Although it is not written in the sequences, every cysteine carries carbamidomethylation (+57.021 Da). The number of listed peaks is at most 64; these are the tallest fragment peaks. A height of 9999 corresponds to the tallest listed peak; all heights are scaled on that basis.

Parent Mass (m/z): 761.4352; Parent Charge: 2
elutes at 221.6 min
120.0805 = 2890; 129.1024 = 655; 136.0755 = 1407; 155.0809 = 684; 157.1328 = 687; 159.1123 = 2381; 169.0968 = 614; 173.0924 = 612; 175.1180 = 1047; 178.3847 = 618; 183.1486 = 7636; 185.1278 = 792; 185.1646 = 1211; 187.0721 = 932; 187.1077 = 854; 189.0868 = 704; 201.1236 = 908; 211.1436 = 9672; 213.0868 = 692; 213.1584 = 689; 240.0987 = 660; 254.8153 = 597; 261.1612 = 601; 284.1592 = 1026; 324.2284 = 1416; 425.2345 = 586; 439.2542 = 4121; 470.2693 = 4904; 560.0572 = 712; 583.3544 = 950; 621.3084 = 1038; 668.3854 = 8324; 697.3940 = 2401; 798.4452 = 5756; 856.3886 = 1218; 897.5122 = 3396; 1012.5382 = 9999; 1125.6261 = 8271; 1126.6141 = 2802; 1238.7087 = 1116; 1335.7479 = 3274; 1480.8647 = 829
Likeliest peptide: SVPLIDVTNLPTPR (99%)
Mods: none; Formula: C68H116N18O21; Calculated mass: 1520.8562 Da; Intensity explained: 78%; Bond coverage: 10 of 13; Protein match: Exocyst complex component 4 (EXOC4, Q96A65); Position in protein: 226-239; Species: Homo sapiens; Observed mass: 1520.856 Da; Order not fixed by the main ion series: S1-V2, P11-P13
Fragment assignments:
120.0805 = 2890 "?"; 129.1024 = 655 "?"; 136.0755 = 1407 "?"; 155.0809 = 684 "?"; 157.1328 = 687 "?"; 159.1123 = 2381 "a2+"; 169.0968 = 614 "b2-H2O+"; 173.0924 = 612 "?"; 175.1180 = 1047 "y1+"; 178.3847 = 618 "?"; 183.1486 = 7636 "internal-PL-CO"; 185.1278 = 792 "?"; 185.1646 = 1211 "?"; 187.0721 = 932 "?"; 187.1077 = 854 "b2+"; 189.0868 = 704 "?"; 201.1236 = 908 "internal-VT"; 211.1436 = 9672 "internal-PL"; 213.0868 = 692 "?"; 213.1584 = 689 "?"; 240.0987 = 660 "?"; 254.8153 = 597 "?"; 261.1612 = 601 "?"; 284.1592 = 1026 "b3+"; 324.2284 = 1416 "internal-PLI"; 425.2345 = 586 "?"; 439.2542 = 4121 "internal-PLID"; 470.2693 = 4904 "y4+"; 560.0572 = 712 "?"; 583.3544 = 950 "y5+"; 621.3084 = 1038 "?"; 668.3854 = 8324 "y12++"; 697.3940 = 2401 "y6+"; 798.4452 = 5756 "y7+"; 856.3886 = 1218 "?"; 897.5122 = 3396 "y8+"; 1012.5382 = 9999 "y9+"; 1125.6261 = 8271 "y10+"; 1126.6141 = 2802 "?"; 1238.7087 = 1116 "y11+"; 1335.7479 = 3274 "y12+"; 1480.8647 = 829 "?"

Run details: The sample was sourced from Homo sapiens. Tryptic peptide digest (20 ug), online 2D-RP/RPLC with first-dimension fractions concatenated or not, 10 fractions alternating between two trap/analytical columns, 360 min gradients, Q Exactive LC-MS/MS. The sample: fraction: 05. Spectra were acquired by HCD fragmentation.